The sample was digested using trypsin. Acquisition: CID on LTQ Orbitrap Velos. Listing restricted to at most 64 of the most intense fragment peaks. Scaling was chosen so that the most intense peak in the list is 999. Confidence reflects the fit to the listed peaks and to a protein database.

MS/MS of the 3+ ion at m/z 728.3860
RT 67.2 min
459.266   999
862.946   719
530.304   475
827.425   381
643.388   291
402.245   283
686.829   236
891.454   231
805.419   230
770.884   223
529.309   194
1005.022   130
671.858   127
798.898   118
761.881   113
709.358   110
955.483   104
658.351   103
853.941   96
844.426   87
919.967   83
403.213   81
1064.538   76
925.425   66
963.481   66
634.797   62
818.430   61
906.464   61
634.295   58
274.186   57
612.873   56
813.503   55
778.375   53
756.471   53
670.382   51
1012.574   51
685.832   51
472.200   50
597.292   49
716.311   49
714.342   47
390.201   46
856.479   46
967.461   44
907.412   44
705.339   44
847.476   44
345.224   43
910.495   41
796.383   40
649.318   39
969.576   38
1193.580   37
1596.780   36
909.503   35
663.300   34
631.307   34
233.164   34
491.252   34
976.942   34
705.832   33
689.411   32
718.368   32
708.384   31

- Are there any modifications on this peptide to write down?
  No modification to report.

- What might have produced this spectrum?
  GAEDVMIKPAAEGTGLIAGGAVR (0.99)

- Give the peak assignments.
  y2+ (274.19); y3+ (345.22); y4+ (402.25); y5+ (459.27); y6+ (530.30); y7+ (643.39); y8+ (756.47); y18++ (856.48); b5+ (472.20); b8+ (844.43); b14++ (685.83); b15++ (714.34); b16++ (770.88); b17++ (827.43); b18++ (862.95); b19++ (891.45); b20++ (919.97); b21++ (955.48); b22++ (1005.02); y18-H2O++ (847.48); b15-H2O++ (705.34); b15-NH3++ (705.83); b16-H2O++ (761.88); b17-H2O++ (818.43); b18-H2O++ (853.94)

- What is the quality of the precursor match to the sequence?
  We calculate m/z 728.3878, so the error is -2.5 ppm.

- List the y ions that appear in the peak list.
  y2, y3, y4, y5, y6, y7, y8 and y18.

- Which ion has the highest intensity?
  At m/z 459.266: y5+, corresponding to the last 5 residues (GGAVR), charge 1+.

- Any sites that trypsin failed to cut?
  There are none.